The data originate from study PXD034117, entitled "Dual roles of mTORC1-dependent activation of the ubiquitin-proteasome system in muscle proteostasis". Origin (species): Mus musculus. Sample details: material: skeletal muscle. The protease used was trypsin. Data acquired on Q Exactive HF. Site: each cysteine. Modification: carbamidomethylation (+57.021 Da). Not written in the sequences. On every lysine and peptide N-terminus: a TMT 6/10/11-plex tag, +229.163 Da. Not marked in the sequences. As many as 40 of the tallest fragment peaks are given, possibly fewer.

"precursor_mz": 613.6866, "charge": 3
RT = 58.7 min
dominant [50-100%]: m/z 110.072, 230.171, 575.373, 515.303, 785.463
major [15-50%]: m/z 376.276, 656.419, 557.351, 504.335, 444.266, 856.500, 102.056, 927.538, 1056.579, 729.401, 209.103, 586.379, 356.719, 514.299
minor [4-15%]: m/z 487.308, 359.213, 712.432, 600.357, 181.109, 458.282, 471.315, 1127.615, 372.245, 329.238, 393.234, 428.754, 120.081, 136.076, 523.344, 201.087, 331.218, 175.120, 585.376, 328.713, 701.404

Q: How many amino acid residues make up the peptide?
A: Residues: 13.

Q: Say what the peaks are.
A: 110.072 -> Imm-H, 230.171 -> cleaved tag, 575.373 -> y3, 785.463 -> b5, 376.276 -> y1, 656.419 -> b4, 557.351 -> b3, 504.335 -> y2, 444.266 -> b2, 856.500 -> b6, 102.056 -> Imm-E, 927.538 -> b7, 1056.579 -> b8, 209.103 -> int(AH), 356.719 -> y4(2+), 487.308 -> y2-17, 712.432 -> y4, 181.109 -> int(AH-28), 1127.615 -> b9, 329.238 -> b1, 201.087 -> int(EA)

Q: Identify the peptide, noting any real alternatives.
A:
#1 VDLVEAAEAHAQK (99%)

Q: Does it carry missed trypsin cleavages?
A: No missed sites.

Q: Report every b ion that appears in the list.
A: b1, b2, b3, b4, b5, b6, b7, b8 and b9.